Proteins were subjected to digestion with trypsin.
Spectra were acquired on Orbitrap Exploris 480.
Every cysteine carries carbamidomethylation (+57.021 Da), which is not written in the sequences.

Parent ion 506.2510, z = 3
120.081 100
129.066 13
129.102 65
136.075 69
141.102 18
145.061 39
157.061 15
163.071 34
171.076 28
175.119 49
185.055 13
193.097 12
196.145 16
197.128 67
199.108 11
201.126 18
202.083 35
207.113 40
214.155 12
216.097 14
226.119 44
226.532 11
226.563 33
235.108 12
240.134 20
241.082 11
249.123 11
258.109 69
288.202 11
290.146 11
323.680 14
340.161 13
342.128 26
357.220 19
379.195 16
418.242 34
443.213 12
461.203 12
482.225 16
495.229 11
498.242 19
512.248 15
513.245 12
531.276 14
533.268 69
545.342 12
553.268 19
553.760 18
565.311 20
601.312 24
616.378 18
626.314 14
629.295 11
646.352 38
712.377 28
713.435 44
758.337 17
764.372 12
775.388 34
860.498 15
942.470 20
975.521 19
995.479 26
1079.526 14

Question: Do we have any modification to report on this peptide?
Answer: No, none to report.

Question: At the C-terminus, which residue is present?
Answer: That is lysine (K).

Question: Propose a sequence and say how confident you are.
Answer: SNNPEDFPAELRK
Probability: 99%
Could also be: none in contention

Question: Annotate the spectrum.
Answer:
immonium F 120.081
y(1)-H2O+ 129.102
y(6)+ 713.435
b(2)+ 202.083
y(10)++ 601.312
y(8)+ 975.521
y(6)++ 357.220
y(5)+ 616.378
y(7)+ 860.498
b(2)-NH3+ 185.055
y(4)+ 545.342

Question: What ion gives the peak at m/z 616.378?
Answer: m/z 616.378, ion y(5)+, the last 5 residues (AELRK), charge 1+.

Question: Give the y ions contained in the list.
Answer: y4, y5, y6, y7, y8 and y10.